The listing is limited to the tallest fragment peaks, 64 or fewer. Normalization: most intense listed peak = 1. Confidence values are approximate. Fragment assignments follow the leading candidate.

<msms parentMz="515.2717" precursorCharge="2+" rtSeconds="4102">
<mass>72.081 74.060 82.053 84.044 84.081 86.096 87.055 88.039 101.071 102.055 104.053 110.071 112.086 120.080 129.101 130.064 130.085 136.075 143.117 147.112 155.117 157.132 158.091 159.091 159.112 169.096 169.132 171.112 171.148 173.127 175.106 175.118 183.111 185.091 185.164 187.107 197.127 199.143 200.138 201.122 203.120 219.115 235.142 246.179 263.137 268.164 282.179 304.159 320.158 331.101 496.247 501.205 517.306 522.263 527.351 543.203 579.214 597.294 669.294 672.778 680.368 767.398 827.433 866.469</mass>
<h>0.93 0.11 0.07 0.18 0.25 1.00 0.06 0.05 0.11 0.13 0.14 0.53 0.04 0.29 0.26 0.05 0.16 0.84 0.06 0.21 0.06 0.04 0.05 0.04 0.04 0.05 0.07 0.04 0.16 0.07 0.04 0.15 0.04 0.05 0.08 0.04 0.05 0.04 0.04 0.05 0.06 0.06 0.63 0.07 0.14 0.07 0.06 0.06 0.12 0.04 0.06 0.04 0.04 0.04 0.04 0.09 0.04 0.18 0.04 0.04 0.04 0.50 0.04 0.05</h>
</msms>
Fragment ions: y1 +R = 175.118, y4 +SFS = 496.247, y5 +T = 597.294, y7 +GI = 767.398, y8 +V = 866.469, b2 +YV = 263.137, b3 +G = 320.158, y1-17 = 158.091, a2 = 235.142, internal-GI-28 = 143.117, internal-GI = 171.112, immonium V = 72.081, immonium T = 74.060, immonium L/I = 86.096, immonium R-17 = 112.086, immonium F = 120.080, immonium Y = 136.075
Candidates, best first:
  YVGITSFSR, probability 99%
Modified residues: none
Error: -0.2 ppm
Matched intensity: 56%
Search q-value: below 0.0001
From protein: Lumican (LUM, A0A671VMD3)
Precursor neutral mass: 1028.529 Da
Order not fixed by the main ion series: S6-S8

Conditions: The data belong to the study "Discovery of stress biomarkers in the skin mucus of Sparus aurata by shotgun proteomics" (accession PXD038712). Derived from Sparus aurata. Recorded for this sample: material: skin mucus; treatment: hypoxia. Protease for the digest: trypsin. Instrument used: Q Exactive.